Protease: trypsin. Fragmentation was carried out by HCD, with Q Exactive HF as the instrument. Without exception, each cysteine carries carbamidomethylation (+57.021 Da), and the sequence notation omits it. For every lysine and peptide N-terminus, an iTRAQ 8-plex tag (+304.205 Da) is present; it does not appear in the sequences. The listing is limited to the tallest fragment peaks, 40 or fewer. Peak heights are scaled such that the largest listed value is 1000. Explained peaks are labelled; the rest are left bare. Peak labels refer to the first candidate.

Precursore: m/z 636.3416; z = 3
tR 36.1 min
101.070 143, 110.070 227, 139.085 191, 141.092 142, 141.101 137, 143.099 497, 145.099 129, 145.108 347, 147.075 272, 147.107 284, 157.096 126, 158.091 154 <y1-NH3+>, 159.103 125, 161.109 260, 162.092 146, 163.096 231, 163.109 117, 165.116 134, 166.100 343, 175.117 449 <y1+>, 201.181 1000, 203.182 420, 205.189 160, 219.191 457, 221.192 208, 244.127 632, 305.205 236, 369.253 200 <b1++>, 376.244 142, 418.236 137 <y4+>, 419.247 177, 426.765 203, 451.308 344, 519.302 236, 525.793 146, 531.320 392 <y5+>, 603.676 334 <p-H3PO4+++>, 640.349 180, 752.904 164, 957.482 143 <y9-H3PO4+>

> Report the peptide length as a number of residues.
The peptide is 11 residues long.

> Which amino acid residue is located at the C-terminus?
R (arginine).

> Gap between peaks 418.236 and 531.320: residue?
The gap comes to 113.084. The residue that fits is leucine or isoleucine (L/I), residue mass 113.084.

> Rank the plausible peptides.
KDS[Phospho]EIDIVGSR (firm, 98%)

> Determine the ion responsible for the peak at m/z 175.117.
You are looking at y1+ at m/z 175.117, which corresponds to the last residue (R), charge 1+.